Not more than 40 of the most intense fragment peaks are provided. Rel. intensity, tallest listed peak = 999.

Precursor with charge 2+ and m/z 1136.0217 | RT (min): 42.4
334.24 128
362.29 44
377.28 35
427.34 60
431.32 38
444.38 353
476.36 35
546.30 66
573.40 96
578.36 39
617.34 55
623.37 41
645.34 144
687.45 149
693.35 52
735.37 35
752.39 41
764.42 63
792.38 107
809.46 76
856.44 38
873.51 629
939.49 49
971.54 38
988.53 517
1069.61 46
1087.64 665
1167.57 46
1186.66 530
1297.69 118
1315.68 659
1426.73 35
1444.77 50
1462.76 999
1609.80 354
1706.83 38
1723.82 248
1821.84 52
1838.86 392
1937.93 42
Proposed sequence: GEFVDNFFEVVDWNEPATR, probability 99%
PTMs: none
Calculated monoisotopic mass: 2270.0280 Da
Error: +0.4 ppm
Share of listed intensity explained: 92%
Measured neutral mass: 2270.029 Da
Residues the ladder does not order: G1-F3, P16-R19
Explained peaks:
334.24 128 b3
362.29 44 ?
377.28 35 ?
427.34 60 y4-NH3
431.32 38 ?
444.38 353 y4
476.36 35 ?
546.30 66 ?
573.40 96 y5
578.36 39 ?
617.34 55 ?
623.37 41 ?
645.34 144 b6-NH3
687.45 149 y6
693.35 52 ?
735.37 35 ?
752.39 41 ?
764.42 63 ?
792.38 107 b7-NH3
809.46 76 b7
856.44 38 y7-NH3
873.51 629 y7
939.49 49 b8-NH3
971.54 38 y8-NH3
988.53 517 y8
1069.61 46 y9-H2O
1087.64 665 y9
1167.57 46 b10-NH3
1186.66 530 y10
1297.69 118 y11-H2O
1315.68 659 y11
1426.73 35 ?
1444.77 50 y12-H2O
1462.76 999 y12
1609.80 354 y13
1706.83 38 y14-NH3
1723.82 248 y14
1821.84 52 y15-NH3
1838.86 392 y15
1937.93 42 y16

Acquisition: Experimental condition: run type: fraction series; organism: Candidatus Nanohaloarchaeum antarcticus with Halorubrum lacusprofundi (enrichment co-culture); material: cells (whole cell protein extract); extract: SDS-PAGE gel slice, in-gel trypsin digest; fraction: gel slice below 52 kDa. The protease used was trypsin. The measurements were made on Orbitrap Fusion Lumos. Fragments were measured at unit resolution, so match them within 0.5 m/z.